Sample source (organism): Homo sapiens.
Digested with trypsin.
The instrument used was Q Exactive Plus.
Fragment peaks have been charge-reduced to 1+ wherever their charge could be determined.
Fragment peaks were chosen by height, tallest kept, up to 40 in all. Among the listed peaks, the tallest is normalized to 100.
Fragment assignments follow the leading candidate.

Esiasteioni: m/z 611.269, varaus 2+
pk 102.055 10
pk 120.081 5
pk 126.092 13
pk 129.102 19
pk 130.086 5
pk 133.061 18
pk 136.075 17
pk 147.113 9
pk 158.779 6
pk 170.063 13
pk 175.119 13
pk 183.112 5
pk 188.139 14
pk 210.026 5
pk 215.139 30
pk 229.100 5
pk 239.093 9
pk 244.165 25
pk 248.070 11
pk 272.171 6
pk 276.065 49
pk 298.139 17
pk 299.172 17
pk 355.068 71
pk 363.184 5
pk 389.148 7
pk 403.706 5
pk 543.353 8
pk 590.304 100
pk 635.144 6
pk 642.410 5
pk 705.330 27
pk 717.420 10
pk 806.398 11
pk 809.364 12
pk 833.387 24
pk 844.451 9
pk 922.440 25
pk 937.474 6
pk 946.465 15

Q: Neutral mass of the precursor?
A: The calculation (m/z − 1.00728) × 2 returns 1220.523 Da.

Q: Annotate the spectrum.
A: 120.081 [imm F], 175.119 [y1], 248.070 [a2], 276.065 [b2], 389.148 [b3], 590.304 [y6], 705.330 [y7], 833.387 [y8], 946.465 [y9]

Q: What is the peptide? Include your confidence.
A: DC(+57.02)LQDPGGGFR, very high, 99%

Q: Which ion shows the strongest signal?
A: The ion y6 accounts for m/z 590.304: the last 6 residues (PGGGFR), charge 1+.